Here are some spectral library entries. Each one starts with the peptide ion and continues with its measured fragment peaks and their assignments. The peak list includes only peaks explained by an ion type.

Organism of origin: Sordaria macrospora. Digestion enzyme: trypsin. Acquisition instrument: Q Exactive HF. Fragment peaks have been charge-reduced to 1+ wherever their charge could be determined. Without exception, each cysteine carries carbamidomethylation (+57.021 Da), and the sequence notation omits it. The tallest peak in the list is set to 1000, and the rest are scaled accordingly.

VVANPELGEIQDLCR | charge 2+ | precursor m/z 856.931
-----
171.1131[35] <internal VA>
171.1493[193] <a2>
175.1185[66] <y1>
186.0880[48] <internal AN>
199.1084[33] <internal PE-CO>
199.1440[200] <b2>
212.1028[37] <internal NP>
227.1023[147] <internal PE>
242.1508[38] <internal IQ>
270.1804[104] <b3>
285.1554[50] <internal VAN>
335.1491[32] <y2>
340.1864[48] <internal PEL>
341.1443[30] <internal NPE>
384.2242[51] <b4>
448.2326[89] <y3>
454.2287[61] <internal NPEL>
563.2603[71] <y4>
593.2924[36] <b6-NH3>
691.3148[107] <y5>
804.4044[120] <y6>
933.4488[56] <y7>
990.4665[485] <y8>
1103.5533[238] <y9>
1232.5895[74] <y10>
1311.6324[31] <y11-H2O>
1329.6436[1000] <y11>
1443.6895[54] <y12>
1514.7286[135] <y13>
-----
Reliability: confident, 99%

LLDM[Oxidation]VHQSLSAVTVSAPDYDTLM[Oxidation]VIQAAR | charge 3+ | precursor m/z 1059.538
-----
317.1949[56] <y3>
445.2517[76] <y4>
561.7822[63] <b10-H2O++>
570.7978[37] <b10++>
597.3026[84] <b11-H2O++>
606.3074[80] <b11++>
655.8423[58] <b12++>
657.4088[49] <y6>
725.3704[20] <b6>
740.4454[20] <y7-CH4SO>
754.8719[125] <y13++>
804.4442[75] <y7>
917.5273[62] <y8>
940.4659[36] <b8>
954.5717[40] <y9-CH4SO>
1018.5729[65] <y9>
1069.5973[32] <y10-CH4SO>
1122.5669[19] <b10-H2O>
1133.5944[91] <y10>
1140.5809[51] <b10>
1193.6031[100] <b11-H2O>
1211.6138[146] <b11>
1296.6636[74] <y11>
1310.6750[174] <b12>
1393.7148[402] <b13-H2O>
1411.7084[137] <y12>
1411.7312[170] <b13>
1444.7421[498] <y13-CH4SO>
1492.7393[26] <b28-H2O++>
1508.7382[1000] <y13>
1579.7928[135] <y14>
1580.8251[34] <b15-NH3>
1602.8243[105] <y15-CH4SO>
1650.8633[55] <b16-H2O>
1666.8069[116] <y15>
1668.8591[60] <b16>
-----
Reliability: confident, 99%

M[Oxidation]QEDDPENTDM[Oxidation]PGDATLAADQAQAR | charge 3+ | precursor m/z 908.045
-----
216.0977[18] <internal NT>
227.1025[20] <internal PE>
246.1563[70] <y2>
256.1655[44] <internal LAA>
259.0749[40] <b2-NH3>
263.0701[47] <internal DM[Oxidation]>
270.1083[339] <internal PGD>
276.1015[125] <b2>
341.1457[199] <b3-CH4SO>
364.1185[36] <internal TDM[Oxidation]>
374.2143[62] <y3>
405.1434[92] <b3>
417.1442[33] <internal DM[Oxidation]PG>
442.1931[76] <internal PENT>
445.2507[101] <y4>
478.1589[38] <internal NTDM[Oxidation]>
520.1705[89] <b4>
555.2774[79] <internal PGDATL>
573.3109[311] <y5>
617.1854[20] <b5-H2O>
618.1743[34] <b5-NH3>
635.1976[386] <b5>
688.3378[308] <y6>
759.3751[625] <y7>
830.4120[1000] <y8>
861.2916[134] <b7>
943.4971[468] <y9>
975.3340[123] <b8>
1044.5474[436] <y10>
1076.3925[60] <b9>
1115.5767[270] <y11>
1173.3934[35] <b10-H2O>
1191.4023[82] <b10>
1230.6147[88] <y12>
1274.4501[44] <b11-CH4SO>
1287.6251[60] <y13>
1338.4447[262] <b11>
1366.6667[162] <y14-H2O>
1384.6801[830] <y14>
-----
Reliability: confident, 99%

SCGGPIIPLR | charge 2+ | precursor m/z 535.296
-----
86.0971[314] <immonium L/I>
133.0431[14] <immonium C(cam)>
175.1193[134] <y1>
183.1499[58] <internal PI-CO>
211.1441[58] <internal PI>
218.0599[13] <internal CG>
220.0754[103] <a2>
248.0701[231] <b2>
268.1652[24] <internal GPI>
275.0807[35] <internal CGG>
288.2041[12] <y2>
325.1866[38] <internal GGPI>
362.1139[36] <b4>
368.2291[66] <y3-NH3>
385.2560[520] <y3>
498.3404[157] <y4>
544.2576[21] <a6>
572.2532[23] <b6>
611.4244[48] <y5>
708.4771[453] <y6>
765.5000[231] <y7>
822.5209[1000] <y8>
-----
Reliability: confident, 99%

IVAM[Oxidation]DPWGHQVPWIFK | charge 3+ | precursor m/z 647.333
-----
147.1129[168] <y1>
159.0920[82] <immonium W>
185.1650[875] <a2>
213.1600[297] <b2>
219.0799[84] <internal AM[Oxidation]>
228.1342[68] <internal QV>
256.1440[143] <internal PW-CO>
276.1694[65] <y2-H2O>
284.1394[285] <internal PW>
284.1967[70] <b3>
294.1810[587] <y2>
334.1057[125] <internal AM[Oxidation]D>
397.2213[110] <internal PWI>
407.2648[141] <y3>
690.3993[677] <y5>
705.3478[256] <internal PWGHQV>
789.4620[145] <y6>
820.3820[64] <y13-NH3++>
917.5262[66] <y7>
1054.5754[129] <y8>
1297.6837[90] <y10>
1394.7371[1000] <y11>
1509.7617[205] <y12>
1656.7946[141] <y13>
1663.8374[543] <y14-CH4SO>
1727.8356[947] <y14>
1826.9037[239] <y15>
-----
Reliability: confident, 99%